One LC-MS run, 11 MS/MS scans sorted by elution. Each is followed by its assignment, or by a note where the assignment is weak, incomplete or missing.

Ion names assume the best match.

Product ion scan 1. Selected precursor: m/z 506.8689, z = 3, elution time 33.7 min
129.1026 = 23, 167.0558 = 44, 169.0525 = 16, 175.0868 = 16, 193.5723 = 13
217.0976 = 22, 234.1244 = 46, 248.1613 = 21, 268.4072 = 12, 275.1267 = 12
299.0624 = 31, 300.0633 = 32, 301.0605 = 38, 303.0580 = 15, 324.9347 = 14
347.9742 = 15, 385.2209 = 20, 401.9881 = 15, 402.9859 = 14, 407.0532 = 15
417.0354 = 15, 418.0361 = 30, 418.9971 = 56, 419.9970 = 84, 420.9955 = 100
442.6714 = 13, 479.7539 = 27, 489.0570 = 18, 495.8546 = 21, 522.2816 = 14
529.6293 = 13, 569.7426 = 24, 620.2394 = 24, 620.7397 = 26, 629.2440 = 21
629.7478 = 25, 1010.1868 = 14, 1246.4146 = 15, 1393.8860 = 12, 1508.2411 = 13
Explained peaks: none made
Possible peptides: none found

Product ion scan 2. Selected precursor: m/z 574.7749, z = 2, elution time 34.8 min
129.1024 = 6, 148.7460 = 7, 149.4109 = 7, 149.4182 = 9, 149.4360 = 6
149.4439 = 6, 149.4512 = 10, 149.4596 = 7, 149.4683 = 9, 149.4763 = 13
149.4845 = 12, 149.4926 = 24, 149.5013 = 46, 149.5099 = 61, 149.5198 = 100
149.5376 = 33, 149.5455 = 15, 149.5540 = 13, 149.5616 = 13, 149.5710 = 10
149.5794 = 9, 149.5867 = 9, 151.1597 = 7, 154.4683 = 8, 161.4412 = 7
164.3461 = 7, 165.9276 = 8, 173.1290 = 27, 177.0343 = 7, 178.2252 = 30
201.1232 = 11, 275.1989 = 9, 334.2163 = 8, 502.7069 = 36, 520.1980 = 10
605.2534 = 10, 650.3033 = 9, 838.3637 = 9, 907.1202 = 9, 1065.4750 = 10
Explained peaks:
| m/z | ion |
|---|---|
| 605.2534 | y_5 |
| 201.1232 | b_2 |
| 129.1024 | y_1-H2O |
| 173.1290 | a_2 |
Possible peptides:
1. SLETLDDNNK [50%]
2. anything else [50%]

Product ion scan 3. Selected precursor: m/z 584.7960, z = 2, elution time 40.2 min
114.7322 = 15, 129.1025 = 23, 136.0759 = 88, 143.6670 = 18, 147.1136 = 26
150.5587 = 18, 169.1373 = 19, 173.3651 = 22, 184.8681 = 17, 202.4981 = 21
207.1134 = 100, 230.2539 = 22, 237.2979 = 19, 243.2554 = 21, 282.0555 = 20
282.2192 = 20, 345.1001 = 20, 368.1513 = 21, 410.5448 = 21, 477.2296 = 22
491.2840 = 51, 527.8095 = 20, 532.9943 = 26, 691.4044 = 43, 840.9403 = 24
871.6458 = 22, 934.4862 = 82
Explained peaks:
| m/z | ion |
|---|---|
| 147.1136 | y_1 |
| 491.2840 | y_5 |
| 691.4044 | y_7 |
| 934.4862 | y_9 |
| 129.1025 | y_1-H2O |
| 207.1134 | a_2 |
| 136.0759 | Imm-Y |
Possible peptides:
1. AYDQSIGSSLK [85%]
2. anything else [15%]
Molecular formula: C50H81N13O19
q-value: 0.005

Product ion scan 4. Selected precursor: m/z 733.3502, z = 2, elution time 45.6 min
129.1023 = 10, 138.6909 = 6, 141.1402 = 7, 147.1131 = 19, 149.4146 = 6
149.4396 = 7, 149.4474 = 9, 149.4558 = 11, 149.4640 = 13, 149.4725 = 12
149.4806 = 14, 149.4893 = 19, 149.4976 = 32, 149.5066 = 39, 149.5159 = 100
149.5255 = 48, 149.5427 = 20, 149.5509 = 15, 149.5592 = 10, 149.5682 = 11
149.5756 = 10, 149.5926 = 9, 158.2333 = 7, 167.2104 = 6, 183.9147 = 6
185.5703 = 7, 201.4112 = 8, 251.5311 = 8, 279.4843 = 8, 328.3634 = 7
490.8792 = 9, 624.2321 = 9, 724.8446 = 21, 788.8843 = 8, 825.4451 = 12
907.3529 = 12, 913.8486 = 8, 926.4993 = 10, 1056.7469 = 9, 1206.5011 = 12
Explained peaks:
| m/z | ion |
|---|---|
| 147.1131 | y_1 |
| 825.4451 | y_7 |
| 926.4993 | y_8 |
| 907.3529 | b_8 |
| 1206.5011 | b_11 |
| 129.1023 | y_1-H2O |
Possible peptides:
1. (pyro)-QNENATHELEGLK [80%]
2. anything else [20%]

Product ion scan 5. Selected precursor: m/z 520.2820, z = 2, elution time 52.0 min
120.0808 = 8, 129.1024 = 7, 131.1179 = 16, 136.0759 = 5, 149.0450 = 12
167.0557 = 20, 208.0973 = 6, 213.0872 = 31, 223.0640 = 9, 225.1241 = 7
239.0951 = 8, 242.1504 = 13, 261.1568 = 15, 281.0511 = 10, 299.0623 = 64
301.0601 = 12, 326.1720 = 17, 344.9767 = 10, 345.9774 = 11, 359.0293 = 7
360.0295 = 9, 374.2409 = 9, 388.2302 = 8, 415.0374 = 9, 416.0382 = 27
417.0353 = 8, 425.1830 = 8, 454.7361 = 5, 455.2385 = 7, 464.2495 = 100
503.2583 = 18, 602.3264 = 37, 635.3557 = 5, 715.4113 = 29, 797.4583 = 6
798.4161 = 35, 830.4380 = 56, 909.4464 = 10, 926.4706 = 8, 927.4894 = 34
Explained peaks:
| m/z | ion |
|---|---|
| 261.1568 | y_3 |
| 374.2409 | y_4 |
| 635.3557 | y_6 |
| 798.4161 | y_7 |
| 926.4706 | y_8 |
| 242.1504 | b_2 |
| 129.1024 | y_1-H2O |
| 909.4464 | y_8-NH3 |
| 225.1241 | b_2-NH3 |
| 120.0808 | Imm-F |
| 136.0759 | Imm-Y |
Possible peptides:
1. LQYNFIGGK [95%]
Molecular formula: C49H74N12O13
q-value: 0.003
Further peaks fit a co-eluting peptide: IPDIVDNVR, charge 2, m/z 520.79; its peaks: b_3 326.1720, y_3 388.2302, y_4 503.2583, y_5 602.3264, y_6 715.4113, y_7 830.4380, y_8 927.4894

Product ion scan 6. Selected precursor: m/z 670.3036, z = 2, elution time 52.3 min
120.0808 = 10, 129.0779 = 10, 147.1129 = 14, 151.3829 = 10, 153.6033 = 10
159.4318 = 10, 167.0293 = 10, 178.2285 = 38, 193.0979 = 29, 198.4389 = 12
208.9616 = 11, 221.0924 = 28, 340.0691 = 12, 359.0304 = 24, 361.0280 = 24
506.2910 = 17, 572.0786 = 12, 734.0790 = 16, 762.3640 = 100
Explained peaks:
| m/z | ion |
|---|---|
| 147.1129 | y_1 |
| 762.3640 | y_6 |
| 221.0924 | b_2 |
| 193.0979 | a_2 |
| 120.0808 | Imm-F |
Possible peptides:
1. GYELDPPNC(cam)FK [65%]
2. anything else [35%]

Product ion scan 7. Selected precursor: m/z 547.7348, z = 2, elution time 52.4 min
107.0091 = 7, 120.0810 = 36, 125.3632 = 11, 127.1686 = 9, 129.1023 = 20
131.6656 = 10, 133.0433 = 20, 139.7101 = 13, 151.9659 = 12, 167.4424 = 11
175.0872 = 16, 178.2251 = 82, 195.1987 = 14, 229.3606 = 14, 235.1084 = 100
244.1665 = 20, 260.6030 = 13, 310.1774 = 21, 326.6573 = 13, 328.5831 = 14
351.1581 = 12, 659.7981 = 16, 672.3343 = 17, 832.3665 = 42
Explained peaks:
| m/z | ion |
|---|---|
| 310.1774 | y_2 |
| 672.3343 | y_5 |
| 832.3665 | y_6 |
| 129.1023 | y_1-H2O |
| 235.1084 | a_2 |
| 120.0810 | Imm-F |
| 133.0433 | Imm-C(cam) |
Possible peptides:
1. DFC(cam)FNTYK [80%]
2. anything else [20%]

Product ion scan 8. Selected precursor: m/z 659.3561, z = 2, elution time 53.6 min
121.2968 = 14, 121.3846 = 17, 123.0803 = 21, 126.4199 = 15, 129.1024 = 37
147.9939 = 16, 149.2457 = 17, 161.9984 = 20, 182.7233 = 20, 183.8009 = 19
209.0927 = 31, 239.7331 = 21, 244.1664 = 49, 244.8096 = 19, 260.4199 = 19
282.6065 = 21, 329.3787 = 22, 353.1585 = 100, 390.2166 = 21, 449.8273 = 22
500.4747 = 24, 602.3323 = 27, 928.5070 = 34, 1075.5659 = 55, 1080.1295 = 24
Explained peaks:
| m/z | ion |
|---|---|
| 244.1664 | y_2 |
| 928.5070 | y_8 |
| 1075.5659 | y_9 |
| 602.3323 | y_10^2 |
| 390.2166 | b_3 |
| 129.1024 | y_1-H2O |
Possible peptides:
1. NKFDLIDVEPK [85%]
2. anything else [15%]
Molecular formula: C60H96N14O19
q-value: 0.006

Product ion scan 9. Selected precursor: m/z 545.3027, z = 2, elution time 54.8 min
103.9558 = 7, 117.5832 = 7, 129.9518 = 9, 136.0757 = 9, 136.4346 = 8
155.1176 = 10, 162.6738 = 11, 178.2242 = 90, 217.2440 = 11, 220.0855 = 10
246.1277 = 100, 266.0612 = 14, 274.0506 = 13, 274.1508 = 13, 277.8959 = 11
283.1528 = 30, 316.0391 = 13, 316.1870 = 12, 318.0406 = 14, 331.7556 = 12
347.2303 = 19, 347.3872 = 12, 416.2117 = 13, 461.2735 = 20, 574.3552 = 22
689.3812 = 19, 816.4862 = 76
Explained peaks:
| m/z | ion |
|---|---|
| 347.2303 | y_3 |
| 461.2735 | y_4 |
| 574.3552 | y_5 |
| 816.4862 | y_7 |
| 246.1277 | a_2 |
Possible peptides:
1. C(cam)IEIINSIK [80%]
2. anything else [20%]

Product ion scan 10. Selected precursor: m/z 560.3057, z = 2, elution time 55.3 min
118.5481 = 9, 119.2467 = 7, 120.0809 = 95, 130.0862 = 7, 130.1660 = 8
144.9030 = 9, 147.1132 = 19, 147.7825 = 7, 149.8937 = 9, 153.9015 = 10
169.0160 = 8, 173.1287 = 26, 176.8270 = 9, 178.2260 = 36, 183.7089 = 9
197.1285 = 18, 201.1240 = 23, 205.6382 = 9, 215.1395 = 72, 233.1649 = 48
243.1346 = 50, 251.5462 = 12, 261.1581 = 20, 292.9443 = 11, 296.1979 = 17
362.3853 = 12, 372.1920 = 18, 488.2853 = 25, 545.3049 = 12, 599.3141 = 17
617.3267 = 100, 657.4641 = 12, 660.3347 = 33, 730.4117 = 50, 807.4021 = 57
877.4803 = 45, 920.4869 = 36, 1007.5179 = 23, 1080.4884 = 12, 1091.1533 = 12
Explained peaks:
| m/z | ion |
|---|---|
| 147.1132 | y_1 |
| 488.2853 | y_4 |
| 617.3267 | y_5 |
| 730.4117 | y_6 |
| 877.4803 | y_7 |
| 243.1346 | b_2 |
| 130.0862 | y_1-NH3 |
| 599.3141 | y_5-H2O |
| 372.1920 | b_3-H2O |
| 215.1395 | a_2 |
| 120.0809 | Imm-F |
Possible peptides:
1. ELFIENNLK [95%]
Molecular formula: C51H82N12O16
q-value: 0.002
Further peaks fit a co-eluting peptide: LSIFDNAVNK, charge 2, m/z 560.80; its peaks: b_2 201.1240, y_2 261.1581, y_5 545.3049, y_6 660.3347, y_7 807.4021, y_8 920.4869, y_9 1007.5179

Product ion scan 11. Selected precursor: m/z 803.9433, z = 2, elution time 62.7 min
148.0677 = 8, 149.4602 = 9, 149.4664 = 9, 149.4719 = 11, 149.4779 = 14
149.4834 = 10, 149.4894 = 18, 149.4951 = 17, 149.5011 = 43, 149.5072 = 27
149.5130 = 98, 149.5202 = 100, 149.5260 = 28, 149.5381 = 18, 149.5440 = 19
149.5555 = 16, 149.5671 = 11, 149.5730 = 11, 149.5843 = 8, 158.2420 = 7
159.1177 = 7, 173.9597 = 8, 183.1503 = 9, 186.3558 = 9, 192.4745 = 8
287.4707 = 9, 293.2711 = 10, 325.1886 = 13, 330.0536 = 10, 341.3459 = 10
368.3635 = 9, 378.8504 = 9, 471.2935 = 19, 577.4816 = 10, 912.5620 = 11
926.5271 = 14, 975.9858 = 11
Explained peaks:
| m/z | ion |
|---|---|
| 471.2935 | y_4 |
| 926.5271 | y_8 |
Possible peptides:
1. NEPININLVEPINK [60%]
2. anything else [40%]

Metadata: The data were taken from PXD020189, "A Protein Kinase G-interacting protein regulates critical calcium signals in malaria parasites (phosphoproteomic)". The sample was obtained from Plasmodium berghei ANKA. The sample: strain: ANKA. Protease for the digest: trypsin. The peptides were measured on Orbitrap Fusion Lumos.